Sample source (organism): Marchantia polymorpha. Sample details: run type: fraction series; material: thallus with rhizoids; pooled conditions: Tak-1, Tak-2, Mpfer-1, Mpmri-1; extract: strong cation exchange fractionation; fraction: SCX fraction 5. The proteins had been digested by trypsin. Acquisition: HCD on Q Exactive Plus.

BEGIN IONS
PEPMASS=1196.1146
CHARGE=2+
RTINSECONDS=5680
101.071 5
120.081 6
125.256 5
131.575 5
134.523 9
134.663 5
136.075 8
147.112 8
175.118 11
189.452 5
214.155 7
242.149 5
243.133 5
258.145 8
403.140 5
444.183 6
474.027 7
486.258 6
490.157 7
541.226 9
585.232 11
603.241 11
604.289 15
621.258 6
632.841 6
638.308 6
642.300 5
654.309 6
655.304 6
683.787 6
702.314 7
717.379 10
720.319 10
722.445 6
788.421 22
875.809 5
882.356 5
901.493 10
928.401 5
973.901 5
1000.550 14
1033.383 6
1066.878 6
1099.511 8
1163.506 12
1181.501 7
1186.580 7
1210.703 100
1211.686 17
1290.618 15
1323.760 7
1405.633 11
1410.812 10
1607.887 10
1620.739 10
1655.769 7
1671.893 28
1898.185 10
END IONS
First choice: SM[Oxidation]DGTLVNM[Oxidation]SIPIVLAIDDVQK, 0.90
Modifications: oxidation on M2 and oxidation on M9
Error: +3.1 ppm
Bonds covered: 11 of 21
Protein match: sulfate adenylyltransferase (AXG93_2767s1070, A0A176VUX1)
Position in protein: 158-179
Protein's organism: Marchantia polymorpha
Precursor neutral mass: 2390.215 Da
Stretches of unproven order: S1-L6, N8-M9, P12-I13, D18-Q21
Assigned peaks: imm(Q) (101.071), y1 (147.112), y2-NH3 (258.145), b5-H2O (490.157), b6-H2O (603.241), y5 (604.289), b6 (621.258), b7-H2O (702.314), y6 (717.379), b7 (720.319), y7 (788.421), y8 (901.493), y9 (1000.550), b11-H2O (1163.506), b11 (1181.501), y11 (1210.703), y12 (1323.760), y13 (1410.812), y15-CH4SO (1607.887), y15 (1671.893)